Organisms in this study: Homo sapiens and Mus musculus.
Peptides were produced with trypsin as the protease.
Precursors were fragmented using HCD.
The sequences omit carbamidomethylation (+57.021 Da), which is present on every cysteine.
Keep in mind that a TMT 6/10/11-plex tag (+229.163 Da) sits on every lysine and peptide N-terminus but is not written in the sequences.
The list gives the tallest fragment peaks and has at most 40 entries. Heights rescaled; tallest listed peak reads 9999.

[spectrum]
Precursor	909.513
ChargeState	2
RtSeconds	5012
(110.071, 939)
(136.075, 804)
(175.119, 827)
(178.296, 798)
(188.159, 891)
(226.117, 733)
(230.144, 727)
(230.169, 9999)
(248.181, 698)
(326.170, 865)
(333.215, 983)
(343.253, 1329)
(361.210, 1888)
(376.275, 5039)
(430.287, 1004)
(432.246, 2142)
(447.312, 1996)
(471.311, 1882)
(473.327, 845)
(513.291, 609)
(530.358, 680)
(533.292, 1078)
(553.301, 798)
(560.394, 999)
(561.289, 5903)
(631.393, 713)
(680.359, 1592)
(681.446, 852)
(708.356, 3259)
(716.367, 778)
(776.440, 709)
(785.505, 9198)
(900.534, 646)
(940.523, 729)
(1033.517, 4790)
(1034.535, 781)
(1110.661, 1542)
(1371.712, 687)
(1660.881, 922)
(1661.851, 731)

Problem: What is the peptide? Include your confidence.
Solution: MAEFPLDPQLAK
Certainty: 99%

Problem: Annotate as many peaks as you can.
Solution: 226.117 [internal PQ]; 230.169 [whole tag]; 326.170 [internal PLD]; 333.215 [a1]; 361.210 [b1]; 376.275 [y1]; 430.287 [y2-NH3]; 432.246 [b2]; 447.312 [y2]; 533.292 [a3]; 560.394 [y3]; 561.289 [b3]; 680.359 [a4]; 708.356 [b4]; 785.505 [y5]; 900.534 [y6]; 1033.517 [b7]; 1110.661 [y8]; 1371.712 [b10]

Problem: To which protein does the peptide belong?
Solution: ATP-dependent RNA helicase DHX15 (DHX15, O43143, Homo sapiens), residues 562 to 573; the same sequence is also encoded elsewhere (other genes: 1).

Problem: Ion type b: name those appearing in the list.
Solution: b1, b2, b3, b4, b7 and b10.